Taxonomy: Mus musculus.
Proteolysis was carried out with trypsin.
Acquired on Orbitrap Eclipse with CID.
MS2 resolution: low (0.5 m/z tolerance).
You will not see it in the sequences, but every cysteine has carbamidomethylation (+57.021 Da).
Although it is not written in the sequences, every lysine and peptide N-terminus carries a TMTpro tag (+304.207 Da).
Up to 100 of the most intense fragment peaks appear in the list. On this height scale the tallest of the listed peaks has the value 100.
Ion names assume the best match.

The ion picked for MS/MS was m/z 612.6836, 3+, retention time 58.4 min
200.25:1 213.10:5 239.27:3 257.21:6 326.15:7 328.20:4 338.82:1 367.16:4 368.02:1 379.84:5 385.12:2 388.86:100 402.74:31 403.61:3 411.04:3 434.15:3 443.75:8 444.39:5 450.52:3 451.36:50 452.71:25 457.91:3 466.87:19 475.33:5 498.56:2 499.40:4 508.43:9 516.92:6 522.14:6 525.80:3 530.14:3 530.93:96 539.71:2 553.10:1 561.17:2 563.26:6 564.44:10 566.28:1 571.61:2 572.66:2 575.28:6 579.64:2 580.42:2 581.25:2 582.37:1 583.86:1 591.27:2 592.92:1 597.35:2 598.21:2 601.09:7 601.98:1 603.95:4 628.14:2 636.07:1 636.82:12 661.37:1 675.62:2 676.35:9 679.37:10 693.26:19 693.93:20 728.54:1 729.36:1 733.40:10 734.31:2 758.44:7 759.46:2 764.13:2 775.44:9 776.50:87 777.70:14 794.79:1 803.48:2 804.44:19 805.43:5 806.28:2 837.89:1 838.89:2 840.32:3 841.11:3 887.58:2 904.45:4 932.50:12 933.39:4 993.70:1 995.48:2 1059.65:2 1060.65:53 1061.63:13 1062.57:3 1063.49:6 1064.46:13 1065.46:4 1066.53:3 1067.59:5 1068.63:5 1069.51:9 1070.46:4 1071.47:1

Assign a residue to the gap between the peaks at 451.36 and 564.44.
Measured gap 113.08 versus residue mass 113.08: a match to leucine or isoleucine (L/I).

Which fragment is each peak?
y1 +K at 451.36, y2 +L at 564.44, y3 +D at 679.37, y4 +P at 776.50, y4++ at 388.86, y5 +Q at 904.45, y5++ at 452.71, y6++ +Q at 516.92, b2 +EE at 563.26, b3 +L at 676.35, b4 +G at 733.40, b5 +A at 804.44, b5++ at 402.74, b6 +Q at 932.50, b6++ at 466.87, b7 +Q at 1060.65, b7++ at 530.93, b9++ +PD at 636.82, y4-H2O at 758.44, b4 isotope at 734.31, y4-H2O isotope at 759.46, b5 isotope at 805.43, b6 isotope at 933.39, b7 isotope at 1061.63

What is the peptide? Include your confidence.
EELGAQQPDLK 99%

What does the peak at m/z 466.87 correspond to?
Identity of m/z 466.87: b6++ - the first 6 residues (EELGAQ), charge 2+.

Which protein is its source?
Sepiapterin reductase (Spr, Q64105), residues 53 to 63.

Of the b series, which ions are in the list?
b2, b3, b4, b5, b6, b7 and b9.

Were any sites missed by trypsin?
No site was missed.